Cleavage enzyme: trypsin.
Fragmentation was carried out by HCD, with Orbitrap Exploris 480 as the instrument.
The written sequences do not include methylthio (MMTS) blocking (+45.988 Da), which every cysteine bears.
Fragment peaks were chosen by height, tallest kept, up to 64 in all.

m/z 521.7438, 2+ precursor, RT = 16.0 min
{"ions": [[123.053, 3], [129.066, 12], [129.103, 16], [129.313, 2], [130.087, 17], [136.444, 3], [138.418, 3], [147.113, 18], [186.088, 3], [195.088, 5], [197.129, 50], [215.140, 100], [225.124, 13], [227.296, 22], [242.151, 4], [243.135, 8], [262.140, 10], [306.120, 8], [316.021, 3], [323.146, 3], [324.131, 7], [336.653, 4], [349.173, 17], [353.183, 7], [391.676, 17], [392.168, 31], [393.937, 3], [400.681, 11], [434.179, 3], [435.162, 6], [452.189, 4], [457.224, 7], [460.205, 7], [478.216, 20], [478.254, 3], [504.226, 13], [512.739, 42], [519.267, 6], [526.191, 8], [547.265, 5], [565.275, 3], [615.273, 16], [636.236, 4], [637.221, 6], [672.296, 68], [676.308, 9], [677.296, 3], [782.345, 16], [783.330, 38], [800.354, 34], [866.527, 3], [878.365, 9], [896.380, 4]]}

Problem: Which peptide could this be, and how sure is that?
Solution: EIQGHESDK
P(correct): 99%
Not ruled out: n/a

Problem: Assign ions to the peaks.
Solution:
ion	m/z
y1-H2O	129.103
y1-NH3	130.087
y1	147.113
int(QG)	186.088
int(GH)	195.088
a2	215.140
b2-H2O	225.124
int(IQ)	242.151
b2	243.135
y2	262.140
int(GHE-H2O)	306.120
int(QGH)	323.146
int(GHE)	324.131
y6++	336.653
y3	349.173
b3-H2O	353.183
y7-H2O++	391.676
y7-NH3++	392.168
y7++	400.681
int(QGHE)	452.189
y8++	457.224
y4-H2O	460.205
y4	478.216
parent-H2O++	512.739
b5-H2O	547.265
b5	565.275
y5	615.273
y6	672.296
b6-H2O	676.308
b6-NH3	677.296
y7-H2O	782.345
y7-NH3	783.330
y7	800.354
b8-H2O	878.365
b8	896.380